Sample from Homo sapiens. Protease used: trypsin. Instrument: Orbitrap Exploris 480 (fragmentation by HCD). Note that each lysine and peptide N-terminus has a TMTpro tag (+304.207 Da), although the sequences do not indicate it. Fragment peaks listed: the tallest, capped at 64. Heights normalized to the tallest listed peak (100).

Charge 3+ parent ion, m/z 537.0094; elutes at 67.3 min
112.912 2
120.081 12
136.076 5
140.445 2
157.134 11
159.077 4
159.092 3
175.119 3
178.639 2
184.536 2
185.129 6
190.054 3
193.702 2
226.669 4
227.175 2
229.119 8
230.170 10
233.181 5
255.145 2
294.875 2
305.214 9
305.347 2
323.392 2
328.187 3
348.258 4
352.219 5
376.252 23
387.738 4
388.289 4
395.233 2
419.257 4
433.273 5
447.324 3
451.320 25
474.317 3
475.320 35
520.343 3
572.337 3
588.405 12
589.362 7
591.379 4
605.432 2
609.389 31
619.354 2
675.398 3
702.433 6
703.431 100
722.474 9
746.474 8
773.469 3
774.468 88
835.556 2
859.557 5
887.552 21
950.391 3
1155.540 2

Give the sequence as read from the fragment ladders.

The precursor m/z of 537.0094 at charge 3+ translates to a neutral mass of 1608.006 Da.

The y ions, taken from the C-terminus, build up from water plus a proton (19.018):
y1 451.320: +432.302 = K(+304.21)
y3 609.389: +158.069 = maybe A + S, or G + T; order not shown
y4 722.474: +113.085 = L/I
y5 835.556: +113.082 = L/I
Last y ion to whole peptide (MH+): 773.46 = a gap that this step does not resolve

Take a proton (1.007) as the start and read the b series from the N-terminus:
b1 376.252: +375.245 = A with the terminal +304.21
b2 475.320: +99.068 = V
b3 588.405: +113.085 = L/I
b4 703.431: +115.026 = D
b5 774.468: +71.037 = A
b6 887.552: +113.084 = L/I

The steps fix AVLDALL{158.069}K, where a mass stands for residues that they leave open. Read L as L or I.

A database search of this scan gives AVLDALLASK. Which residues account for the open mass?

158.069 Da is AS, whose residues add up to 158.069.
The peptide's calculated mass is 1608.011 Da.

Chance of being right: 0.99
Interpreted peaks: {"157.13": "AL-CO internal", "159.08": "AS internal", "185.13": "AL internal", "227.18": "LL internal", "229.12": "LD internal", "305.21": "cleaved tag", "328.19": "VLD internal", "348.26": "a1", "376.25": "b1", "447.32": "a2", "451.32": "y1", "475.32": "b2", "520.34": "y2-H2O", "588.41": "b3", "591.38": "y3-H2O", "609.39": "y3", "703.43": "b4", "722.47": "y4", "746.47": "a5", "774.47": "b5", "835.56": "y5", "859.56": "a6", "887.55": "b6"}